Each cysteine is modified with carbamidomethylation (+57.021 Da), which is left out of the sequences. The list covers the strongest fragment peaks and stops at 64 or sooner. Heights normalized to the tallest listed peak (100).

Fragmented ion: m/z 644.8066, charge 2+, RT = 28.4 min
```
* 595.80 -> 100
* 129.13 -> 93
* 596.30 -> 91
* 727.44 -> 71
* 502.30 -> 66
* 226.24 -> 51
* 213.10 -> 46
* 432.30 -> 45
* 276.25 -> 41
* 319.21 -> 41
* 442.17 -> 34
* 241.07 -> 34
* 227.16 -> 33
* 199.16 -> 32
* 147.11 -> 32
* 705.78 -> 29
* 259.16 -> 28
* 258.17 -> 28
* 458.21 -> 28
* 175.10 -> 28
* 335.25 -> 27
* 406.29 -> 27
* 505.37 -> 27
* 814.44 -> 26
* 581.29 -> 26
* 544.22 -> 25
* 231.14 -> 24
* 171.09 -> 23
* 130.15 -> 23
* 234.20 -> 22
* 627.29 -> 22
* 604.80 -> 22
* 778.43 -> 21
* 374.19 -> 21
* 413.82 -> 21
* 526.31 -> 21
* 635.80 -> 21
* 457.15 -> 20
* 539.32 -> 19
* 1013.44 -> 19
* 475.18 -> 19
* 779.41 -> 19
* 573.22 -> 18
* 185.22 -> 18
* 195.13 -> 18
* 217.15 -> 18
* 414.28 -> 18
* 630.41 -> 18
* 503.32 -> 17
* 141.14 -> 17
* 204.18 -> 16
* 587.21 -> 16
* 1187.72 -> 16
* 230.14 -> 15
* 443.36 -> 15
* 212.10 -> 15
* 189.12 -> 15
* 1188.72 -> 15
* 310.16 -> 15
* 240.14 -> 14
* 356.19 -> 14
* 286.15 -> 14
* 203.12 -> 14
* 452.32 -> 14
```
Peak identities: 147.11 = y1 +K, 276.25 = y2 +E, 502.30 = y4 +PE, 630.41 = y5 +K, 727.44 = y6 +P, 814.44 = y7 +S, 259.16 = b2 +[Gln->pyro-Glu]-QF, 374.19 = b3 +D, 475.18 = b4 +T, 1013.44 = b9, 129.13 = y1-H2O, 258.17 = y2-H2O, 241.07 = b2-H2O, 356.19 = b3-H2O, 457.15 = b4-H2O, 458.21 = b4-NH3, 544.22 = b5-H2O, 231.14 = a2, 635.80 = precursor-H2O++, 503.32 = y4 isotope
Possible sequences:
  [Gln->pyro-Glu]-QFDTSPKPEEK (near certain)
Molecular formula: C57H85N13O21 | Precursor mass error: +0.3 ppm | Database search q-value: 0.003 | Stretches of unproven order: Q1-F2, P8-E9

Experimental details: The sample under study is from Mus musculus. Recorded for this sample: strain: embryonic stem cells; material: nuclear extract; genotype: FLAG-BMAL1 expressing; treatment: anti-FLAG immunoprecipitation; extract: anti-FLAG pull-down, on-bead tryptic digest. The sample was digested using trypsin. MS/MS on LTQ Orbitrap, fragmentation by HCD. Fragment masses are of low resolution, good to about 0.5 m/z.